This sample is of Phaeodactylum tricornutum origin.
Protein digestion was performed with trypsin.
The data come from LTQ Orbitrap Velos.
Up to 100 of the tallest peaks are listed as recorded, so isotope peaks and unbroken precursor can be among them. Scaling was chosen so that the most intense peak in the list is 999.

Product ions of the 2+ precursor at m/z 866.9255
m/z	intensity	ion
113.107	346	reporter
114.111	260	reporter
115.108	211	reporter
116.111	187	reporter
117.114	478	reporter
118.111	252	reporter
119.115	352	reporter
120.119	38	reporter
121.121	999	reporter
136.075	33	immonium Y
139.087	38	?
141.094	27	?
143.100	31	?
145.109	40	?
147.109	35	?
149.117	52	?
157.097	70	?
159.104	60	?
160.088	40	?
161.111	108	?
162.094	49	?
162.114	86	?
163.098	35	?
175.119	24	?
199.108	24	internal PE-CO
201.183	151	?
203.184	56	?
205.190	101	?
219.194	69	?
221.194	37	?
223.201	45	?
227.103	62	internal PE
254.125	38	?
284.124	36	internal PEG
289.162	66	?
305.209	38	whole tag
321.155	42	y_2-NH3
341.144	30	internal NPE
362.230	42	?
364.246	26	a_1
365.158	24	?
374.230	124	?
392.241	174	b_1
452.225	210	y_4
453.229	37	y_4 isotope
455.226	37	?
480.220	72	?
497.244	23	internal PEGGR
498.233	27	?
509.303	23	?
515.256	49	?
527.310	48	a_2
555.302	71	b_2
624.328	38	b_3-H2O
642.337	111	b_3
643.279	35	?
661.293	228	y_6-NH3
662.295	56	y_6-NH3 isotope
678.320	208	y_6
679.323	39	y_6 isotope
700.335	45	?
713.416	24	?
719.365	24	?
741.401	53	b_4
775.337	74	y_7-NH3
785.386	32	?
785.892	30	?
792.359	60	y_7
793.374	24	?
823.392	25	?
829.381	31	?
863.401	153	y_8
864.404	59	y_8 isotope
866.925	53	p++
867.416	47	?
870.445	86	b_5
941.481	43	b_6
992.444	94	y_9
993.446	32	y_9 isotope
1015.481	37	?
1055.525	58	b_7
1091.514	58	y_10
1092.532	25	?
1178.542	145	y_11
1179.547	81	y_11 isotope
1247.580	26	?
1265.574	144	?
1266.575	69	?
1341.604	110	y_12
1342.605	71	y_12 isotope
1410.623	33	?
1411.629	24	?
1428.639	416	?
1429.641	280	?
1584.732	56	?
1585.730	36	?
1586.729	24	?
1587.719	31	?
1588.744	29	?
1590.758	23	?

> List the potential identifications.
1. (itraq8)-SYSVQ(deam)ANPEGGRY | 99%

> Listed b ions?
b1, b2, b3, b4, b5, b6 and b7.

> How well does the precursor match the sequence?
m/z (calc) = 866.9258; error = -0.4 ppm.